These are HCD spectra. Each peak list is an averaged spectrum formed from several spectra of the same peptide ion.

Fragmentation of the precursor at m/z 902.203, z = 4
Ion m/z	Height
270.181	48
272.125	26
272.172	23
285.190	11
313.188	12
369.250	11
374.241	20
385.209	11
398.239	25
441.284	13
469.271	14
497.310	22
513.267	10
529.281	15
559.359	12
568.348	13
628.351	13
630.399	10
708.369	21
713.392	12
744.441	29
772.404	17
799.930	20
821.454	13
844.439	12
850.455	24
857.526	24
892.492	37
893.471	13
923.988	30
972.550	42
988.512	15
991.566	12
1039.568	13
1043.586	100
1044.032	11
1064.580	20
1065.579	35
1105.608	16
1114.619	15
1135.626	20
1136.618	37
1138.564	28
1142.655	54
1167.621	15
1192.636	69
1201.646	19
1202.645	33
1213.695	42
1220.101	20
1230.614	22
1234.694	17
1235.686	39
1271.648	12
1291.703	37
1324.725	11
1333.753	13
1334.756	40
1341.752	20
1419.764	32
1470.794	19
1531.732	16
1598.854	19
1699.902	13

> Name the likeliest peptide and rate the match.
1. VAVVGAMSGPVAQYGDQEFTGAEQAVADINAKGGIKG, 99%

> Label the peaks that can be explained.
270.181 -> b3; 369.250 -> b4; 374.241 -> y4; 497.310 -> b6; 559.359 -> y6; 628.351 -> b7; 630.399 -> y7; 744.441 -> y8; 772.404 -> b9; 799.930 -> y17(2+); 850.455 -> y18(2+); 857.526 -> y9; 923.988 -> y19(2+); 972.550 -> y10; 988.512 -> y20(2+); 1039.568 -> b12; 1043.586 -> y11; 1044.032 -> y21-NH3(2+); 1138.564 -> y23(2+); 1142.655 -> y12; 1167.621 -> b13; 1213.695 -> y13; 1220.101 -> y24(2+); 1324.725 -> y14-NH3; 1341.752 -> y14; 1470.794 -> y15; 1598.854 -> y17; 1699.902 -> y18